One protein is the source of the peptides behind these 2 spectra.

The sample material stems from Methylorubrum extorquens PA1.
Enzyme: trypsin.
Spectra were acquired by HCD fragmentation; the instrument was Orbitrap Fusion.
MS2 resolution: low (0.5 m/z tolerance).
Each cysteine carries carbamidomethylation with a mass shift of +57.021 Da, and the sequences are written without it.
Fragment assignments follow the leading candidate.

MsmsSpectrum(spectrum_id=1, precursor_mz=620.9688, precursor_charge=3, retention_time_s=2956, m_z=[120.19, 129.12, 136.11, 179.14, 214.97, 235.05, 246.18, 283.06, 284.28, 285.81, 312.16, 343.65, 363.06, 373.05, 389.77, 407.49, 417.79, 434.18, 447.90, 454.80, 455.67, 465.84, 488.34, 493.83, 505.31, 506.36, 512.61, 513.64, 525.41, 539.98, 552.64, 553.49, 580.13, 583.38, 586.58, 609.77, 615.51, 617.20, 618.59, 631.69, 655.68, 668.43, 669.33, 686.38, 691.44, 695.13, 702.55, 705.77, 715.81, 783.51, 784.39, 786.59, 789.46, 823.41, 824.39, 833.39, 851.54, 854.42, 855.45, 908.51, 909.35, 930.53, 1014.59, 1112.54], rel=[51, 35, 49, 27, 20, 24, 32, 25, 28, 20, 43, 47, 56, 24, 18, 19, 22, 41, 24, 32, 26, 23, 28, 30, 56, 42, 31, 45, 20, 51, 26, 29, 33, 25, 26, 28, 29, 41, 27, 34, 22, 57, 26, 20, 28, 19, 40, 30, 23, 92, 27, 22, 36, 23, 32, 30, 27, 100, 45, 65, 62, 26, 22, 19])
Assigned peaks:
854.42  y(8)
783.51  y(7)
908.51  b(8)
668.43  y(6)
363.06  y(3)
505.31  y(5)
120.19  F immonium
539.98  b(10)^2
136.11  Y immonium
855.45  y(8) iso1
434.18  y(4)
617.20  b(5)
129.12  a(1)
454.80  b(8)^2
833.39  b(7)-H2O
488.34  y(5)-NH3
784.39  y(7) iso1
851.54  b(7)
669.33  y(6) iso1
823.41  a(7)
686.38  b(6)-H2O
Likeliest peptide: RLEAM[Oxidation]SFGVADYAASTR
ID confidence: almost certain

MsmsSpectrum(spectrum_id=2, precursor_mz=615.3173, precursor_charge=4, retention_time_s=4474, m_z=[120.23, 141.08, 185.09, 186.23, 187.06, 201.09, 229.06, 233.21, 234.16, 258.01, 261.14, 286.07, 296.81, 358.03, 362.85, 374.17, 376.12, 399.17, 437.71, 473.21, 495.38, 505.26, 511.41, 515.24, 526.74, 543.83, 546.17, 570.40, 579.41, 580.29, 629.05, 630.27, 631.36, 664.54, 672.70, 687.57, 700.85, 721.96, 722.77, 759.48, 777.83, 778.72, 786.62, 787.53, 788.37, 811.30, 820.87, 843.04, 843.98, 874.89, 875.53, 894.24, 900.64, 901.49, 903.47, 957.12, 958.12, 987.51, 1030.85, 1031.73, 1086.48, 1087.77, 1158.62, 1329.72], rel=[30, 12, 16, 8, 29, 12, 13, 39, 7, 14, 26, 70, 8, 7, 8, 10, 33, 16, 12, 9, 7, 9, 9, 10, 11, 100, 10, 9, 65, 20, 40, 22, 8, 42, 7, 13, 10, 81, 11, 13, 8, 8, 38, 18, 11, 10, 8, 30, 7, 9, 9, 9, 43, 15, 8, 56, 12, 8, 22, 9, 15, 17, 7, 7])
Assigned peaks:
543.83  y(9)^2
721.96  y(13)^2
286.07  b(3)
579.41  y(10)^2
957.12  y(17)^2
900.64  y(16)^2
664.54  y(12)^2
629.05  y(11)^2
786.62  y(14)^2
843.04  y(15)^2
120.23  F immonium
187.06  b(2)
1030.85  y(18)^2
399.17  b(4)
1086.48  y(9)
258.01  a(3)
759.48  y(6)
546.17  b(5)
374.17  y(3)
495.38  y(8)^2
Likeliest peptide: ADVIFLDLEDAVAPDDKEQARK
ID confidence: almost certain

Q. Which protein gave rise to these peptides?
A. CoA ester lyase (mclA, P71503).

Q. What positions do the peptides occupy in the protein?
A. ADVIFLDLEDAVAPDDKEQARK (36-57), RLEAMSFGVADYAASTR (157-173).

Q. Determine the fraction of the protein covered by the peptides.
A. Residue count: 39 covered of 324 total (12%).